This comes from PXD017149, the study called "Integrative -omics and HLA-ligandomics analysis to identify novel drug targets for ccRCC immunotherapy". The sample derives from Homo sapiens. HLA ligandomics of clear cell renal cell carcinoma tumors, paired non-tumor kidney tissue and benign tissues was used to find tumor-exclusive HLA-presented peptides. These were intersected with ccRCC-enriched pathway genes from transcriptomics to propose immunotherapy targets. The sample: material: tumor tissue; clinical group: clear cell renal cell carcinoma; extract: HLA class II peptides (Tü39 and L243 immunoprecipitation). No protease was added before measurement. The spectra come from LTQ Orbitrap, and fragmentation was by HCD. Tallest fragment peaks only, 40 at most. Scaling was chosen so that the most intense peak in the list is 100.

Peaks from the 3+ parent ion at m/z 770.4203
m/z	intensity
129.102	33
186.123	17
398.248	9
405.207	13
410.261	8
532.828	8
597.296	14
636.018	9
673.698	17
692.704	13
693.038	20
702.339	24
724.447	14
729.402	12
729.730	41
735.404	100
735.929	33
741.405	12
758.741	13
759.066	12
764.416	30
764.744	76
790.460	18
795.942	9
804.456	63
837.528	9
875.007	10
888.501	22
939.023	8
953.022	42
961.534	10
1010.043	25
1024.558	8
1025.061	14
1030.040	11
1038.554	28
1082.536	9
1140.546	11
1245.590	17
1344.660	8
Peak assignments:
mz,ion
405.21,y4
702.34,y7 +PAE
1082.54,y10 +SRH
1245.59,y11 +Y
1344.66,y12 +V
398.25,b3 +IQR
724.45,b6 +TPK
837.53,b7 +I
532.83,b9++ +QV
735.93,b12++ +YSR
804.46,b13++ +H
888.50,b15++ +PA
953.02,b16++ +E
1010.04,b17++ +N
1038.55,b18++ +G
410.26,b7-H2O++
795.94,b13-NH3++
1030.04,b18-NH3++
764.42,precursor-H2O+++
764.74,precursor-NH3+++
186.12,internal GK
597.30,internal PAENGK
Possible identities: {"IQRTPKIQVYSRHPAENGKS": 0.99}
Calculated monoisotopic mass: 2308.2400 Da | Cleavages seen: 12 of 19 | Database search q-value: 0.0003 | Organism: Homo sapiens | Residues the ladder does not order: I1-R3, T4-K6, S11-R12, P14-A15, K19-S20